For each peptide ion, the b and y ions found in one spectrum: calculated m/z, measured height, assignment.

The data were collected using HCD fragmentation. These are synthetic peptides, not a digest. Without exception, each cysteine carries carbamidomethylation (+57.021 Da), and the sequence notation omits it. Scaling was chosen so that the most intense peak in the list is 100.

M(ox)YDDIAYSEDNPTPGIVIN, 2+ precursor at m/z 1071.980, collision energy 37
133.06 46 y1
246.14 44 y2
311.11 47 b2
345.21 8 y3
426.13 40 b3
458.30 2 y4
541.16 100 b4
612.37 41 y6
654.24 22 b5
725.28 28 b6
810.47 4 y8
888.34 9 b7
975.38 3 b8
1333.49 2 b11

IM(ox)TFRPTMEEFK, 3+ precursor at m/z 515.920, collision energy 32
147.11 28 y1
261.13 13 b2
294.18 51 y2
333.18 2 b5++
342.16 1 y5++
362.17 1 b3
423.22 6 y3
441.21 2 y7++
497.75 1 b8++
519.26 3 y8++
552.27 6 y4
562.27 2 b9++
592.79 17 y9++
626.79 1 b10++
643.32 100 y10++
665.34 1 b5
683.31 2 y5
700.32 1 b11++
716.83 70 y11++
784.35 1 y6
881.41 8 y7
1037.51 1 y8
1123.53 1 b9
1184.58 1 y9
1252.57 1 b10

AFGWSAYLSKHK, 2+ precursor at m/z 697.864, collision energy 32
147.11 13 y1
219.11 48 b2
276.13 32 b3
284.17 44 y2
388.23 1 y6++
412.27 13 y3
423.75 2 y7++
462.21 10 b4
467.26 9 y8++
499.30 29 y4
549.25 7 b5
560.30 16 y9++
588.81 34 y10++
612.38 28 y5
620.28 3 b6
662.35 17 y11++
775.45 38 y6
783.35 3 b7
846.48 37 y7
896.43 2 b8
933.52 100 y8
1119.59 12 y9
1176.62 44 y10
1248.62 1 b11
1323.68 1 y11

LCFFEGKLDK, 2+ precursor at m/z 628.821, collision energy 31
147.11 19 y1
262.14 9 y2
274.12 60 b2
375.22 8 y3
418.73 2 y7++
421.19 10 b3
492.26 5 y8++
503.32 2 y4
560.34 28 y5
572.28 37 y9++
689.38 25 y6
836.45 55 y7
882.42 3 b7
983.52 100 y8
995.50 2 b8
1143.55 17 y9

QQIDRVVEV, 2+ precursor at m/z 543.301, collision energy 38
118.09 40 y1
247.13 5 y2
257.12 11 b2
415.24 10 y7++
484.76 26 b8++
601.37 24 y5
641.34 8 b5
716.39 40 y6
740.40 6 b6
829.48 100 y7
839.47 6 b7
957.54 14 y8
968.52 7 b8

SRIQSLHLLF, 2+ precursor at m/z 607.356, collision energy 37
166.09 7 y1
244.14 2 b2
279.17 3 y2
286.66 1 b5++
343.20 1 b6++
357.22 1 b3
411.73 71 b7++
468.27 9 b8++
485.28 2 b4
524.82 1 b9++
529.31 1 y4
572.32 12 b5
685.40 100 b6
822.46 28 b7
935.54 3 b8